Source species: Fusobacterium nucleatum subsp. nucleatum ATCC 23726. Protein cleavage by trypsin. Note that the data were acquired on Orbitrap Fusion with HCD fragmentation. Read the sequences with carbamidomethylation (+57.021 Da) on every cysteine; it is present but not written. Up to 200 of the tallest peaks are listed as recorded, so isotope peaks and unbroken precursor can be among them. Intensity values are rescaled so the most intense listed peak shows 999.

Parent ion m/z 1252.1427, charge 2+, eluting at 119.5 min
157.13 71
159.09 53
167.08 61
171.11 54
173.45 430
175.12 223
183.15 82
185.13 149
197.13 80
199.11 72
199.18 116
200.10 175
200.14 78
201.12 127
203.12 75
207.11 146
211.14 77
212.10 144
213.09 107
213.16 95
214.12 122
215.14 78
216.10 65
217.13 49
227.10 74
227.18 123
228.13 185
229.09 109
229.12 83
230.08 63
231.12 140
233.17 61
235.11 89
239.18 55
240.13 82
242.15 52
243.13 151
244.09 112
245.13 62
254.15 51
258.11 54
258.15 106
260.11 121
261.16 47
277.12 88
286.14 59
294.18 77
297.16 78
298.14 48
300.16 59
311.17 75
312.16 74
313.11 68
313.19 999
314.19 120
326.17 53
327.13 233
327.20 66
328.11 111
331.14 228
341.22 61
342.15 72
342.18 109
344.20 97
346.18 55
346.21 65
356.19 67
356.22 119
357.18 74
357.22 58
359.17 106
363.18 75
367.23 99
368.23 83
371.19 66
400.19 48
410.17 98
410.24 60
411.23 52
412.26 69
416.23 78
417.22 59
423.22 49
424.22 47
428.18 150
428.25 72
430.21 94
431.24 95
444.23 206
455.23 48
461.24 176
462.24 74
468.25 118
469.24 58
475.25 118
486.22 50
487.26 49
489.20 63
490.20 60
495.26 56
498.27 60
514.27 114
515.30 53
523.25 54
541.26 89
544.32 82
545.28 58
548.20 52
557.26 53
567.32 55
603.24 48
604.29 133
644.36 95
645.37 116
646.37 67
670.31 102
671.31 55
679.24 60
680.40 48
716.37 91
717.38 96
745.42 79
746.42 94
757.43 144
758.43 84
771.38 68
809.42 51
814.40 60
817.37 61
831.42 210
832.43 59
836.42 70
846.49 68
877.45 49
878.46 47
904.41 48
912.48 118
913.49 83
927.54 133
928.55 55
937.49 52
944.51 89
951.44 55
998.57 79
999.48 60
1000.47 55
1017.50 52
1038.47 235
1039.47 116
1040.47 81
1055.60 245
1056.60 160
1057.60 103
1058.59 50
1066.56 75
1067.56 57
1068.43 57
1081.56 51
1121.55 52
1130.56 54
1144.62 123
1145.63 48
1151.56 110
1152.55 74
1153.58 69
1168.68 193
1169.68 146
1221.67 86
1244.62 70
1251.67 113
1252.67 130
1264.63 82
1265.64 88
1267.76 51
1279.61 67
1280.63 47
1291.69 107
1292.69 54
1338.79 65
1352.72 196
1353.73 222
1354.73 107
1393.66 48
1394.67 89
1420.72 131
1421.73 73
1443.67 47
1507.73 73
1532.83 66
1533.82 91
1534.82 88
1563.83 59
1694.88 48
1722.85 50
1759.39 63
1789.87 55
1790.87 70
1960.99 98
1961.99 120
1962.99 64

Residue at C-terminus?
K = lysine.

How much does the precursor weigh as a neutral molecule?
Result 2502.271 Da; calc: (m/z − 1.00728) × 2.

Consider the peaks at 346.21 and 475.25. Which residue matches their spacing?
The interval measures 129.04 and matches glutamate (E), residue mass 129.04.

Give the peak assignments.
{"157.13": "a2", "185.13": "b2", "258.15": "y2-NH3", "311.17": "int VPN", "313.19": "b3", "314.19": "b3 isotope", "327.13": "int PND", "331.14": "int AQM", "341.22": "int LIN", "346.21": "y3", "357.18": "int NIE", "359.17": "int QMV", "416.23": "a4", "428.18": "int PNDT", "428.25": "int SLIN", "430.21": "int AQMV", "444.23": "b4", "475.25": "y4", "486.22": "int NIEE", "541.26": "int PNDTI", "604.29": "y5", "670.31": "int PNDTIE", "671.31": "int PNDTIE isotope", "717.38": "y6", "809.42": "y14-NH3^2+", "814.40": "y7-NH3", "831.42": "y7", "832.43": "y7 isotope", "944.51": "y8", "1144.62": "y10", "1145.63": "y10 isotope", "1151.56": "y20-NH3^2+", "1291.69": "y11", "1292.69": "y11 isotope", "1533.82": "y13", "1534.82": "y13 isotope", "1960.99": "y17", "1961.99": "y17 isotope", "1962.99": "y17 2nd isotope"}

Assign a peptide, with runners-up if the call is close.
LAQMVPNDTIEFSLINIEEAQK (prob. 99%)

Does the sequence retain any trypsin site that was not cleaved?
Zero missed sites.

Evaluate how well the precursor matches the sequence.
theoretical_mz=1252.1411; error=+1.3 ppm.

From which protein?
Biotin-dependent carboxylase domain protein (HMPREF0397_1183, D5RD98), residues 275 to 296.

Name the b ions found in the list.
b2, b3 and b4.